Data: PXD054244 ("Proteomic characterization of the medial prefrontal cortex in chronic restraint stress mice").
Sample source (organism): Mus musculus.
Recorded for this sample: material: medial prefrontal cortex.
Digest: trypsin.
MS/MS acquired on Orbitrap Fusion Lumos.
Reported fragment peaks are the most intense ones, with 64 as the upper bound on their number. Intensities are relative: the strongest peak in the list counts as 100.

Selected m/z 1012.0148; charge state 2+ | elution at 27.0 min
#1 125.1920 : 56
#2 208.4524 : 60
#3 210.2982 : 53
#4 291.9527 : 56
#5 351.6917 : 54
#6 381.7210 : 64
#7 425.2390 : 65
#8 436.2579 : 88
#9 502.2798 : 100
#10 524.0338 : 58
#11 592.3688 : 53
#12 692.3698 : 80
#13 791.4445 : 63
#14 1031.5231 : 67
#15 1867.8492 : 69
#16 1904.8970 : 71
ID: [+304.2071]-MQQVGGSGQTESSLPGR (very likely)
Modifications: a TMTpro tag on the N-terminus; Precursor error: +1.3 ppm; Explained intensity: 28%; Protein match: C-Jun-amino-terminal kinase-interacting protein 3 (Mapk8ip3, Q9ESN9); Protein positions: 184-200; Order not fixed by the main ion series: G5-S7, G8-R17
Fragment matches:
#1 125.1920 : 56 (?)
#2 208.4524 : 60 (?)
#3 210.2982 : 53 (?)
#4 291.9527 : 56 (?)
#5 351.6917 : 54 (?)
#6 381.7210 : 64 (?)
#7 425.2390 : 65 (?)
#8 436.2579 : 88 (b1)
#9 502.2798 : 100 (?)
#10 524.0338 : 58 (?)
#11 592.3688 : 53 (?)
#12 692.3698 : 80 (b3)
#13 791.4445 : 63 (b4)
#14 1031.5231 : 67 (y10)
#15 1867.8492 : 69 (?)
#16 1904.8970 : 71 (?)